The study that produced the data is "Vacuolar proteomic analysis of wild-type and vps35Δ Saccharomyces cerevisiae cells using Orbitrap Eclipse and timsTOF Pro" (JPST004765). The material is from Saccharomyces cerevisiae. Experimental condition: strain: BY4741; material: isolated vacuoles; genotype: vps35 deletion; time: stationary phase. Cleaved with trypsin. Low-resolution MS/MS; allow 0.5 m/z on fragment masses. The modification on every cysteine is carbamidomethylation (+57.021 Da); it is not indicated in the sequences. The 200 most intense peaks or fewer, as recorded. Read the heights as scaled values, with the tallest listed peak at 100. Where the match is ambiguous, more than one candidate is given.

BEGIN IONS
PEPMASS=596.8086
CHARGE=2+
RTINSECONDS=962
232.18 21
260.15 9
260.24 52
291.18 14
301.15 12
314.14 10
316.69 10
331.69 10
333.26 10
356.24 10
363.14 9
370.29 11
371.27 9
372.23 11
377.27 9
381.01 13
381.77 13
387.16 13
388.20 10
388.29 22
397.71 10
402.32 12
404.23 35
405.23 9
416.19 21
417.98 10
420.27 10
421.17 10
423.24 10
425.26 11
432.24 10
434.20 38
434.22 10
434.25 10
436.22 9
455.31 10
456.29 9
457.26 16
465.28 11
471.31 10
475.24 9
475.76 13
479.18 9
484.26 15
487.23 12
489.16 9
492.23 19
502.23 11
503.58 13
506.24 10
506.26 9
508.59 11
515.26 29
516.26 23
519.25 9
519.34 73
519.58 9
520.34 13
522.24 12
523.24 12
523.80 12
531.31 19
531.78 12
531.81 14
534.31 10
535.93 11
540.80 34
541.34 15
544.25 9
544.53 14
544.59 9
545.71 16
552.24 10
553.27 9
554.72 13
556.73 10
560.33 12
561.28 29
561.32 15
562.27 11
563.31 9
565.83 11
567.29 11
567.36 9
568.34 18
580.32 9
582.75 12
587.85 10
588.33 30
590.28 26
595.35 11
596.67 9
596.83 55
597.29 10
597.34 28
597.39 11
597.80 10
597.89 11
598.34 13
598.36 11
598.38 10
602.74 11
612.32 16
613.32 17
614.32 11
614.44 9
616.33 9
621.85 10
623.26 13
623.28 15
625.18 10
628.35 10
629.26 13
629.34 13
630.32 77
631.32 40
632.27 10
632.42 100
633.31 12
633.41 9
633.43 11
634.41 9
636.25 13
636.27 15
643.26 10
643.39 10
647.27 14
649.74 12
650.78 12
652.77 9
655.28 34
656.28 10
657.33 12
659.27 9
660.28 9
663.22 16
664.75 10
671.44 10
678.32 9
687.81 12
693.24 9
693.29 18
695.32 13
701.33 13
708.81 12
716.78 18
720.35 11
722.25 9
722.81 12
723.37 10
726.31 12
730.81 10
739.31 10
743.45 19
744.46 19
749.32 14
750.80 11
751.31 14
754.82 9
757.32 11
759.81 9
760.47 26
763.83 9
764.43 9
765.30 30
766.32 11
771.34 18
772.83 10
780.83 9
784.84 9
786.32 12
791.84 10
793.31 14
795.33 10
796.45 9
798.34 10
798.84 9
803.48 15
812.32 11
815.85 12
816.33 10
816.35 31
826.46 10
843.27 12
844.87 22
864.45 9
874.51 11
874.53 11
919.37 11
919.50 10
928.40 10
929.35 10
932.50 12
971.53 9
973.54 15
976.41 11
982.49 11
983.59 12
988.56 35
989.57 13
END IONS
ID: GFNNQIMQLK
How sure: 0.99
Theoretical neutral mass: 1191.6070 Da; Precursor error: -3.7 ppm; Share of listed intensity explained: 15%; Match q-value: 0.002; From protein: Transcription regulatory protein SNF2 (SNF2, P22082); Protein positions: 1047-1056; Organism: Saccharomyces cerevisiae; Neutral mass: 1191.603 Da
Ions assigned: 260.24: y2; 291.18: a3; 301.15: b3-H2O; 388.29: y3; 416.19: b4-NH3; 519.34: y4; 561.28: b5; 587.85: precursor-H2O++; 632.42: y5; 633.31: y5 iso1; 760.47: y6; 874.51: y7; 988.56: y8; 989.57: y8 iso1